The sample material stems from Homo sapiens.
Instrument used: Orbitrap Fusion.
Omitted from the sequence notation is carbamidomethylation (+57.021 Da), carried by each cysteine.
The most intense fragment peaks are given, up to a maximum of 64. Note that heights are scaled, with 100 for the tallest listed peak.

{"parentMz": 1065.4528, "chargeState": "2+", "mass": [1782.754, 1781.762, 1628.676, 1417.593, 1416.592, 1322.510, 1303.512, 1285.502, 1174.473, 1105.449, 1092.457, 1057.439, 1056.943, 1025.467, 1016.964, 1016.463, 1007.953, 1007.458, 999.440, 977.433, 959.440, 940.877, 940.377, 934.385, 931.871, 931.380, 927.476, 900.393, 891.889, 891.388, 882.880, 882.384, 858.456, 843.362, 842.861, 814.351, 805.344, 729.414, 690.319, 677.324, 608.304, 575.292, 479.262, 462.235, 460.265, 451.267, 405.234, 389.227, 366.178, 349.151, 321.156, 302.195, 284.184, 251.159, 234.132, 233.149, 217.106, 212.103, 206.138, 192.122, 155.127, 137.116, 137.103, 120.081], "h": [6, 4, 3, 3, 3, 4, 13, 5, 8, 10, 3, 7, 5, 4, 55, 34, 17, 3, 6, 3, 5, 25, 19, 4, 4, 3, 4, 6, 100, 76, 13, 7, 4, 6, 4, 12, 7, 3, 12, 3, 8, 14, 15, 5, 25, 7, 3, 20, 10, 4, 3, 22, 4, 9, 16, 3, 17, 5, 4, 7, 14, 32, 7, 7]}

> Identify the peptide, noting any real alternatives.
1. NK(+8)PGPNIES(ph)GNEDDDASFK(+8), firm, 99%

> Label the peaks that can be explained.
mz,ion
891.889,y17-H3PO4^2+ isotope
891.388,y17-H3PO4^2+
1016.964,parent-H3PO4^2+ isotope
1016.463,parent-H3PO4^2+
137.116,y1-H2O
460.265,y4
940.877,y17^2+ isotope
302.195,y2
389.227,y3
940.377,y17^2+
234.132,b2-NH3
479.262,internal-PGPNI
575.292,y5
155.127,y1
1303.512,y12-H3PO4
690.319,y6
814.351,y15-H3PO4^2+
366.178,internal-PGPN
1105.449,y10
251.159,b2
1174.473,y11-H3PO4
608.304,internal-PGPNIE
805.344,y7
120.081,imm. F
1057.439,parent-NH3^2+ isotope
1782.754,y17-H3PO4 isotope
843.362,y16-H3PO4^2+ isotope
959.440,y18-H3PO4^2+
212.103,internal-PN
1056.943,parent-NH3^2+
1781.762,y17-H3PO4
858.456,b8
927.476,b9-H3PO4
842.861,y16-H3PO4^2+
931.871,y17-NH3^2+
284.184,y2-H2O
934.385,y8
729.414,b7
1417.593,y13-H3PO4 isotope
405.234,b4
233.149,b2-H2O
1416.592,y13-H3PO4
931.380,y17-H2O^2+

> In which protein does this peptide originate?
Eukaryotic translation initiation factor 5B (EIF5B, O60841), residues 206 to 224.

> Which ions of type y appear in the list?
y1, y2, y3, y4, y5, y6, y7, y8, y10 and y17.